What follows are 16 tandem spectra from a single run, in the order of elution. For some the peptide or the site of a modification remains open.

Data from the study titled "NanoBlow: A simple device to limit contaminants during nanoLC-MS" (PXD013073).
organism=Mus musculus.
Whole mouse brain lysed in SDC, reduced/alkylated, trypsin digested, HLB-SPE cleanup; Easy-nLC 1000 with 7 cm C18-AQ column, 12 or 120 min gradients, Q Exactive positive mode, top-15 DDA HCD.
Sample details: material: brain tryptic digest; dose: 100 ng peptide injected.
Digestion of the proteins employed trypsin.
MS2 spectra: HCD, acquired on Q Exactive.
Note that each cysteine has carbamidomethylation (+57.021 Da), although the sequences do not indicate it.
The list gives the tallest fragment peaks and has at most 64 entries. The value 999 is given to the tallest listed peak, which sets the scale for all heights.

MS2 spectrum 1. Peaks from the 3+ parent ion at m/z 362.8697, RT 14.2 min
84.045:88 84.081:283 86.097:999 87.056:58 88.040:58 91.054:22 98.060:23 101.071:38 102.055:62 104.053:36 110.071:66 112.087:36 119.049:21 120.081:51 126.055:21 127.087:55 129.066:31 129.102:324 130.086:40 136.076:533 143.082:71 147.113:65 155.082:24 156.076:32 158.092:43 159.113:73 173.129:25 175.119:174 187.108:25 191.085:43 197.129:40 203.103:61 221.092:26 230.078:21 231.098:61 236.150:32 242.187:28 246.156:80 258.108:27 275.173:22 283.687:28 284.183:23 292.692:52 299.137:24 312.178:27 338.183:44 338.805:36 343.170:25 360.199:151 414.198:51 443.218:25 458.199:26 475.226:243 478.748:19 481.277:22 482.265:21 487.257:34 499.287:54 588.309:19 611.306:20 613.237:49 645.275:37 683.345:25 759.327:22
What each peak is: 84.045 is E-H2O immonium; 84.081 is K-NH3 immonium; 86.097 is L/I immonium; 87.056 is N immonium; 88.040 is D immonium; 101.071 is Q immonium; 102.055 is E immonium; 112.087 is R-NH3 immonium; 158.092 is y1-NH3; 175.119 is y1; 230.078 is internal DN; 242.187 is b2; 246.156 is y2; 258.108 is internal QE; 343.170 is y3-NH3; 360.199 is y3; 414.198 is internal IDNA; 458.199 is y4-NH3; 475.226 is y4; 478.748 is y8-NH3 2+; 481.277 is b4-H2O; 482.265 is b4-NH3; 487.257 is y8 2+; 499.287 is b4; 588.309 is y5
Rank 1: LKQEIDNAR 0.99
Elemental formula: C45H79N15O16; Bonds covered: 7 of 8; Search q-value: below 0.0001

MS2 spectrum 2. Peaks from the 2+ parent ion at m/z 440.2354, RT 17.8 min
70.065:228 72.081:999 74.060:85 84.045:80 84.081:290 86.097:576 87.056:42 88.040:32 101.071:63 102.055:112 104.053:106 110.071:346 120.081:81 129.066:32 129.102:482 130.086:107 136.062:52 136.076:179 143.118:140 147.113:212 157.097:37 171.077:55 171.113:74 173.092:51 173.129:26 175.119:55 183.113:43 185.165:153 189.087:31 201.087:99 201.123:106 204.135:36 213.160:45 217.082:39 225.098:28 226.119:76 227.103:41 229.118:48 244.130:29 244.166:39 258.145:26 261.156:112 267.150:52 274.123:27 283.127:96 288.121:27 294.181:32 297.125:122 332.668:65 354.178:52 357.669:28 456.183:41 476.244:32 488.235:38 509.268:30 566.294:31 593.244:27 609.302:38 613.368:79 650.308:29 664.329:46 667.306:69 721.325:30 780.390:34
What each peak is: 72.081 is V immonium; 84.045 is E-H2O immonium; 84.081 is K-NH3 immonium; 86.097 is L/I immonium; 87.056 is N immonium; 102.055 is E immonium; 129.102 is y1-H2O; 130.086 is y1-NH3; 136.076 is Y immonium; 147.113 is y1; 185.165 is a2; 213.160 is b2; 244.130 is y2-NH3; 261.156 is y2; 667.306 is y5; 780.390 is y6
Rank 1: VLENYNK 0.95
Elemental formula: C39H62N10O13; Bonds covered: 4 of 6; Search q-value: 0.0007

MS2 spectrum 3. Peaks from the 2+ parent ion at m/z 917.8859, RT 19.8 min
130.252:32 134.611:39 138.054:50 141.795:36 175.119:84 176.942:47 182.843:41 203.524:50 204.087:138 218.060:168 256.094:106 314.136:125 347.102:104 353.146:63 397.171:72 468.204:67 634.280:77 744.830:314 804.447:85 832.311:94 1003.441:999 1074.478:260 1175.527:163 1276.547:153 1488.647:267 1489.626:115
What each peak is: 175.119 is y1; 218.060 is b2; 314.136 is internal PDT; 347.102 is b3; 634.280 is y5; 744.830 is y14 2+; 832.311 is b8; 1003.441 is y9; 1074.478 is y10; 1175.527 is y11; 1488.647 is y14
Rank 1: GCEPDTTAPSGQNESER 0.90
Elemental formula: C70H111N23O33S; Bonds covered: 7 of 16; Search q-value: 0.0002

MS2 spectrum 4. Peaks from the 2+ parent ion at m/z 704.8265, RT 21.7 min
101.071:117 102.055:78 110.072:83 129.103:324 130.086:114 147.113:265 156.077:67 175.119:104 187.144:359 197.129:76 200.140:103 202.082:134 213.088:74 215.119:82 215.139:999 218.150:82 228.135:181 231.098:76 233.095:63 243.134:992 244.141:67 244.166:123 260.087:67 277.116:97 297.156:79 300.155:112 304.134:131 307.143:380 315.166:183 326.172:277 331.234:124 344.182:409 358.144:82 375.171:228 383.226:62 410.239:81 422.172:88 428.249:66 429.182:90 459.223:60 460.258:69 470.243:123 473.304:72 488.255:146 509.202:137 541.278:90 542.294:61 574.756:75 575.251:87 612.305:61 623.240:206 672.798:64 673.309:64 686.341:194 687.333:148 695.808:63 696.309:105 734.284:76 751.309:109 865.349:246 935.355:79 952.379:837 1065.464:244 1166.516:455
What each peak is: 101.071 is Q immonium; 102.055 is E immonium; 129.103 is y1-H2O; 130.086 is y1-NH3; 147.113 is y1; 202.082 is internal SN; 213.088 is internal ET-H2O; 215.139 is a2; 231.098 is internal ET; 243.134 is b2; 297.156 is internal LSN-H2O; 307.143 is y2; 315.166 is internal LSN; 326.172 is b3-H2O; 344.182 is b3; 422.172 is y3; 509.202 is y4; 574.756 is y10-H2O 2+; 575.251 is y10-NH3 2+; 623.240 is y5; 696.309 is parent-NH3 2+; 734.284 is y6-NH3; 751.309 is y6; 865.349 is y7; 935.355 is y8-NH3; 952.379 is y8; 1065.464 is y9; 1166.516 is y10
Rank 1: LETLSNQNSDCK 0.99
Elemental formula: C55H93N17O24S; Bonds covered: 10 of 11; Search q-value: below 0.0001

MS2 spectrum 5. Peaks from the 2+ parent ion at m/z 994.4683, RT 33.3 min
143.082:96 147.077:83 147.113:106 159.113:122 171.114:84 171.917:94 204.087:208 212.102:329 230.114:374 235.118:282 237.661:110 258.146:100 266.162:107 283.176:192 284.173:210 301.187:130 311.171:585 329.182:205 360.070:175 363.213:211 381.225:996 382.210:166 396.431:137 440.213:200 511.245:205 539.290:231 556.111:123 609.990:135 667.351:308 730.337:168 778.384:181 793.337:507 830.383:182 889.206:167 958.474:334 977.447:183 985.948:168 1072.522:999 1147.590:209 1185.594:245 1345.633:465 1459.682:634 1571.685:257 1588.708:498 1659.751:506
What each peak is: 143.082 is b2; 147.113 is y1; 171.114 is internal VA; 212.102 is b3-H2O; 230.114 is b3; 235.118 is internal PH; 258.146 is internal ASV; 266.162 is y2-H2O; 284.173 is y2; 301.187 is a4; 311.171 is b4-H2O; 329.182 is b4; 363.213 is y3-H2O; 381.225 is y3; 382.210 is b5-H2O; 511.245 is b6-H2O; 539.290 is y5; 667.351 is y6; 730.337 is y12 2+; 778.384 is y7-NH3; 830.383 is y14 2+; 958.474 is y8; 985.948 is parent-NH3 2+; 1072.522 is y9; 1185.594 is y10; 1345.633 is y11; 1459.682 is y12; 1571.685 is y13-NH3; 1588.708 is y13; 1659.751 is y14
Rank 1: AASVAENCINYQQGTPHK 0.99
Elemental formula: C83H130N26O29S; Bonds covered: 14 of 17; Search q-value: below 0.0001

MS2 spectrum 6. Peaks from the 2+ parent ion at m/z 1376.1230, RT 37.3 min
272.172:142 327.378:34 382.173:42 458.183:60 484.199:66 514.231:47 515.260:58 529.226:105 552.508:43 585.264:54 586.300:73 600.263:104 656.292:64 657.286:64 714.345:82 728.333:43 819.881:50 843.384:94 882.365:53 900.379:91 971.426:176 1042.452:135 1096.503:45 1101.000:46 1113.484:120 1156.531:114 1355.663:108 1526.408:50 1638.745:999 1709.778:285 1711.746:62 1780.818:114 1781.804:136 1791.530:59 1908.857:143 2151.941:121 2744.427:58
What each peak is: 272.172 is y2; 458.183 is b5; 515.260 is y5; 529.226 is b6; 586.300 is y6; 600.263 is b7; 657.286 is b8; 714.345 is y8; 819.881 is y19 2+; 843.384 is y9; 882.365 is b11-H2O; 900.379 is b11; 1042.452 is b13; 1113.484 is b14; 1156.531 is y14; 1638.745 is y19; 1709.778 is y20; 1780.818 is y21; 1908.857 is b24; 2151.941 is y26
Rank 1: DEAAAAAGGEGAAAPGEQAGGAGAEGAAGGEPR 0.90
Elemental formula: C109H171N37O47; Bonds covered: 14 of 32; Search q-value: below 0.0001

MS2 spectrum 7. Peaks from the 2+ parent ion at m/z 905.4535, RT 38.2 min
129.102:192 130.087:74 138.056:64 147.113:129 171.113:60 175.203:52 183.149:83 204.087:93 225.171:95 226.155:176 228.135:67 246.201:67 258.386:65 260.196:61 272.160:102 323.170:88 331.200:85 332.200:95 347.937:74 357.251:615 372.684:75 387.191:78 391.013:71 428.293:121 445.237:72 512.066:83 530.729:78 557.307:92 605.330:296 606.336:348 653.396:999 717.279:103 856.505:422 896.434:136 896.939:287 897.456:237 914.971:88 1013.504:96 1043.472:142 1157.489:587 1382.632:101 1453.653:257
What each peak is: 129.102 is y1-H2O; 130.087 is y1-NH3; 147.113 is y1; 226.155 is b2; 260.196 is y2; 323.170 is b3-H2O; 357.251 is y3; 428.293 is y4; 653.396 is y7; 896.434 is parent-H2O 2+; 896.939 is parent-NH3 2+; 1157.489 is b10; 1382.632 is b13; 1453.653 is b14
Rank 1: KPDQTLDEDDPGAAPLK 0.90
Elemental formula: C77H124N20O30; Bonds covered: 6 of 16; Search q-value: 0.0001

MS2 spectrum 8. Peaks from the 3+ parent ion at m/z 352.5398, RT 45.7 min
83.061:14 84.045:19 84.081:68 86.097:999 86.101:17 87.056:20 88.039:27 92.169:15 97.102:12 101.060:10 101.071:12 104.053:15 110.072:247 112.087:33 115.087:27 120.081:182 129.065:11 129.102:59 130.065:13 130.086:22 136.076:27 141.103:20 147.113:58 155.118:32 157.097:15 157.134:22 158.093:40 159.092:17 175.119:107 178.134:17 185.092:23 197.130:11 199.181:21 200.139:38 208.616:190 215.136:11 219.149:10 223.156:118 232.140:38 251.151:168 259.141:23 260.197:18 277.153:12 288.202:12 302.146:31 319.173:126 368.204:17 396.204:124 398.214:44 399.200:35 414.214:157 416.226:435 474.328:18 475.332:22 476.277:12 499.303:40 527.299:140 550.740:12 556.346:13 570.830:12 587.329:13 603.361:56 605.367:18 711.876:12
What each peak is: 86.097 is L/I immonium; 110.072 is H immonium; 112.087 is R-NH3 immonium; 136.076 is Y immonium; 157.097 is internal PS-CO; 158.093 is y1-NH3; 175.119 is y1; 185.092 is internal PS; 208.616 is y4 2+; 223.156 is a2; 232.140 is y2; 251.151 is b2; 277.153 is internal IY; 302.146 is y3-NH3; 319.173 is y3; 396.204 is b3-H2O; 398.214 is y4-H2O; 399.200 is y4-NH3; 414.214 is b3; 416.226 is y4; 499.303 is a4; 527.299 is b4
Rank 1: HIYLLPSGR 0.99
Elemental formula: C49H78N14O12; Bonds covered: 7 of 8; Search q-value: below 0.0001

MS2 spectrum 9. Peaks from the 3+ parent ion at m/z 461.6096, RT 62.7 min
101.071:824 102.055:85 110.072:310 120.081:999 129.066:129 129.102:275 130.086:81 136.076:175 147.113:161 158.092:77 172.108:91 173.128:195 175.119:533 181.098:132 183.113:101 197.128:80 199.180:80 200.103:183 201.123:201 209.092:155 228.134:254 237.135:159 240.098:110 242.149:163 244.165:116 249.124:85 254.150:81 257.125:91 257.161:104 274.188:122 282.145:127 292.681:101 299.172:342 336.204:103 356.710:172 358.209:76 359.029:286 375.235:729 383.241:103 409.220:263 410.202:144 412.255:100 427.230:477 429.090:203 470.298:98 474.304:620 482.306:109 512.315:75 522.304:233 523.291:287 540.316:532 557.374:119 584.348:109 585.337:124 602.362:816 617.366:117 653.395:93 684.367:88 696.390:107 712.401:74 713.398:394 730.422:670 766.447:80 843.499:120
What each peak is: 101.071 is a1; 158.092 is y1-NH3; 172.108 is a2; 173.128 is internal VT-CO; 175.119 is y1; 183.113 is internal VT-H2O; 200.103 is b2; 201.123 is internal VT; 228.134 is internal VQ; 242.149 is internal QI; 257.125 is internal QQ; 257.161 is y2-NH3; 274.188 is y2; 282.145 is b3-NH3; 292.681 is y5-H2O 2+; 299.172 is b3; 356.710 is y6-H2O 2+; 358.209 is y3-NH3; 375.235 is y3; 409.220 is b4-H2O; 410.202 is b4-NH3; 412.255 is internal AVQI; 427.230 is b4; 474.304 is y4; 522.304 is b5-H2O; 523.291 is b5-NH3; 540.316 is b5; 584.348 is y5-H2O; 585.337 is y5-NH3; 602.362 is y5; 653.395 is b6; 713.398 is y6-NH3; 730.422 is y6; 843.499 is y7
Rank 1: QAVQILQQVTVR 0.99
Elemental formula: C60H107N19O18; Bonds covered: 10 of 11; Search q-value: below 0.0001

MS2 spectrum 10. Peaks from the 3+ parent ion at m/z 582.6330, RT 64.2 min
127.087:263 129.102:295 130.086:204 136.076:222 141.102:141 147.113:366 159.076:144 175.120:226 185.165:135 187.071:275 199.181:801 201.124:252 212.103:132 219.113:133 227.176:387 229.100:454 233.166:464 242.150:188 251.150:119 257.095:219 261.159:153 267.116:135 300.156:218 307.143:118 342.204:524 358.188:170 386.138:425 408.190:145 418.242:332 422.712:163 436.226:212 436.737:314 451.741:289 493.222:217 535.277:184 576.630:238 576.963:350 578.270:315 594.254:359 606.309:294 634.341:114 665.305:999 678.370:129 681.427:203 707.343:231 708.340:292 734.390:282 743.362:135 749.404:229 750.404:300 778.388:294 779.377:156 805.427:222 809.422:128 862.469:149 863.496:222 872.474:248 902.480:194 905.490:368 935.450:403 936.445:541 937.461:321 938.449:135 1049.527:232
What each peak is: 129.102 is y1-H2O; 130.086 is y1-NH3; 136.076 is Y immonium; 147.113 is y1; 261.159 is y2; 422.712 is y6 2+; 451.741 is b8 2+; 576.630 is parent-H2O 3+; 576.963 is parent-NH3 3+; 743.362 is b12 2+; 805.427 is b7; 809.422 is y13 2+; 902.480 is b8
Rank 1: QHVEPLTPPWHYNK 0.40

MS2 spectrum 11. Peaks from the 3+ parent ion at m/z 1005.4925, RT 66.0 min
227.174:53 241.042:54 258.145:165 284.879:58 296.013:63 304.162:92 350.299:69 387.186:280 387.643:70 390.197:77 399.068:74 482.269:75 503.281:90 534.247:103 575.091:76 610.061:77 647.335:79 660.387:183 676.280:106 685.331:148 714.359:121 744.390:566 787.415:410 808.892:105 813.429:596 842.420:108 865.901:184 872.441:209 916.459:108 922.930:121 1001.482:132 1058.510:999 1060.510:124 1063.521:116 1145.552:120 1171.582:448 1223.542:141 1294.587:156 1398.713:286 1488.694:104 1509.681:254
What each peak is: 227.174 is internal LL; 304.162 is y2; 534.247 is y4; 647.335 is y5; 685.331 is internal PSLCQV; 714.359 is b6; 744.390 is y6; 808.892 is b16 2+; 813.429 is b7; 865.901 is b18 2+; 872.441 is y7; 1001.482 is y8; 1058.510 is y9; 1063.521 is b22-NH3 2+; 1171.582 is y10; 1398.713 is y13; 1488.694 is b14
Rank 1: KPSLCQVPSTSSTDGAGGLLGEQPLTEER 0.90
Elemental formula: C125H208N36O48S; Bonds covered: 13 of 28; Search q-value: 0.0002

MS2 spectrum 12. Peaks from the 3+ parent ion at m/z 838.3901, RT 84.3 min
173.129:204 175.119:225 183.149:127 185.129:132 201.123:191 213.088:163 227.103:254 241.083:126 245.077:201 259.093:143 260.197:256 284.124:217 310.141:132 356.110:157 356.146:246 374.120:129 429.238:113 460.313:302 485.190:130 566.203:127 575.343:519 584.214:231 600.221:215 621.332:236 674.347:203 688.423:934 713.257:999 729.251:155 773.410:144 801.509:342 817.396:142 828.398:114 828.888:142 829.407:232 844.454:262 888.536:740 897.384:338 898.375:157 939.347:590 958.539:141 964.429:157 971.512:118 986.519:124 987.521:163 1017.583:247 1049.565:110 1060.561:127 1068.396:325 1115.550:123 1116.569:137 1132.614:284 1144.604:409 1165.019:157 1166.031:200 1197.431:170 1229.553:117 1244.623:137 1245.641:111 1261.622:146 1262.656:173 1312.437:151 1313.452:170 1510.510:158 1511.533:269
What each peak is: 185.129 is b2; 260.197 is y2; 356.110 is internal EED-H2O; 356.146 is internal EPE; 374.120 is internal EED; 429.238 is internal SILD; 460.313 is y4; 485.190 is internal EPEE; 575.343 is y5; 584.214 is internal PPGCGD; 688.423 is y6; 801.509 is y7; 888.536 is y8; 897.384 is b9; 1017.583 is y9; 1132.614 is y10; 1165.019 is y21 2+; 1244.623 is y11-NH3
Rank 1: AIPPGCGDEPEEEDESILDTVIK 0.90
Elemental formula: C106H169N25O43S; Bonds covered: 10 of 22; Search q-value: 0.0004

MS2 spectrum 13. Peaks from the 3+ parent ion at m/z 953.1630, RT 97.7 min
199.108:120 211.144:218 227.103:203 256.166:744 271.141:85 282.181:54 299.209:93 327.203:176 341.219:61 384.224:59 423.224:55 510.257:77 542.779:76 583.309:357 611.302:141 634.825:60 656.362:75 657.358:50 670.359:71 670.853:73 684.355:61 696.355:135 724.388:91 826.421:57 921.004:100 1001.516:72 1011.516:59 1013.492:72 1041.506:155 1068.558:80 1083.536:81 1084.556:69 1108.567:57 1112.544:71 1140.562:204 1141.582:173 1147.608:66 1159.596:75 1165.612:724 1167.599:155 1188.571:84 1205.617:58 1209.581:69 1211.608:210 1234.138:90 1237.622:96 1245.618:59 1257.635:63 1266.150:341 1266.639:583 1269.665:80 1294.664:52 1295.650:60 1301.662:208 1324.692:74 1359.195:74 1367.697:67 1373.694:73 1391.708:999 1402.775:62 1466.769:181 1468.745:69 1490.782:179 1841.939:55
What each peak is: 199.108 is internal PE-CO; 227.103 is internal PE; 256.166 is b3; 299.209 is a4; 327.203 is b4; 384.224 is b5; 423.224 is y3; 510.257 is y4; 583.309 is y11 2+; 611.302 is y5; 634.825 is b13 2+; 684.355 is b14 2+; 696.355 is y13 2+; 724.388 is y6; 1068.558 is y10; 1147.608 is y11-H2O; 1165.612 is y11; 1234.138 is y24-CH4SO 2+; 1237.622 is y23 2+; 1257.635 is y24-NH3 2+; 1266.150 is y24 2+; 1269.665 is y25-CH4SO 2+; 1294.664 is y12; 1301.662 is y25 2+; 1367.697 is b14; 1373.694 is y13-H2O; 1391.708 is y13; 1402.775 is b15-CH4SO; 1466.769 is b15; 1490.782 is y14; 1841.939 is y17
Rank 1: AALAGGTTM(ox)IIDHVVPEPGSSLLTSFEK 0.99
Elemental formula: C126H205N31O42S; Bonds covered: 14 of 27; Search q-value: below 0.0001

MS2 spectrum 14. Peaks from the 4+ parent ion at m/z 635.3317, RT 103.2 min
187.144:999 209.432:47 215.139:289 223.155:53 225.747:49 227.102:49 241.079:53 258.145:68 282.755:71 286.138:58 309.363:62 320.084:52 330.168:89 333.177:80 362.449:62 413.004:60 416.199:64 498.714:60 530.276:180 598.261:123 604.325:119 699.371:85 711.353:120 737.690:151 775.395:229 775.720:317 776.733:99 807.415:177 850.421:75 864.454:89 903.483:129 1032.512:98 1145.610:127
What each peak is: 187.144 is a2; 215.139 is b2; 258.145 is y2-H2O; 330.168 is internal LTD; 333.177 is y3; 604.325 is y6; 737.690 is y20 3+; 775.395 is y21 3+; 807.415 is y15 2+; 903.483 is y9; 1032.512 is y10; 1145.610 is y11
Rank 1: TLLTDMHLPSFHLEDALASIGEK 0.90
Elemental formula: C113H180N28O36S; Bonds covered: 8 of 22; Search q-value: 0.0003

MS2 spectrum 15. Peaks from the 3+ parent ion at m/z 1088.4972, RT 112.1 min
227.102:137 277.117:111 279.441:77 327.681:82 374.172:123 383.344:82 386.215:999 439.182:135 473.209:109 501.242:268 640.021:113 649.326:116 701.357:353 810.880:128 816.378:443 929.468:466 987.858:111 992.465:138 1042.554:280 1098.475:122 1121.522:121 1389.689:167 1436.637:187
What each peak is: 227.102 is internal EP; 277.117 is internal EF; 374.172 is internal PEF; 386.215 is y3; 439.182 is internal EPDP; 473.209 is internal DLPM(ox); 501.242 is y4; 649.326 is b6; 701.357 is y6; 816.378 is y7; 929.468 is y8; 992.465 is b9; 1042.554 is y9; 1121.522 is b10; 1389.689 is y12; 1436.637 is b13
Rank 1: SLGYDLPM(ox)VEEGEPDPEFEAILDTVDPNR 0.90
Elemental formula: C142H215N33O53S; Bonds covered: 11 of 28; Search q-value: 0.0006

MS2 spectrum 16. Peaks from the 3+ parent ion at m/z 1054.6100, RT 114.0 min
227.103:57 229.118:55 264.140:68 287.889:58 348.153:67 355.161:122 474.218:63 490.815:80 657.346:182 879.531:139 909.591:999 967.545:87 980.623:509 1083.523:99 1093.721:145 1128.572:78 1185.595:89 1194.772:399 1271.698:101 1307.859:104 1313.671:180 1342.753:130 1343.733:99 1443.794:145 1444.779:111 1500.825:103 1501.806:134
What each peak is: 227.103 is internal PE; 355.161 is internal PEQ; 490.815 is y9 2+; 879.531 is b8; 909.591 is y8; 980.623 is y9; 1093.721 is y10; 1194.772 is y11; 1271.698 is b12; 1307.859 is y12; 1342.753 is b13; 1443.794 is b14; 1500.825 is b15
Rank 1: KPEIAQVIASYAATGPEQLTLAPGQLILIR 0.90
Elemental formula: C144H241N37O42; Bonds covered: 10 of 29; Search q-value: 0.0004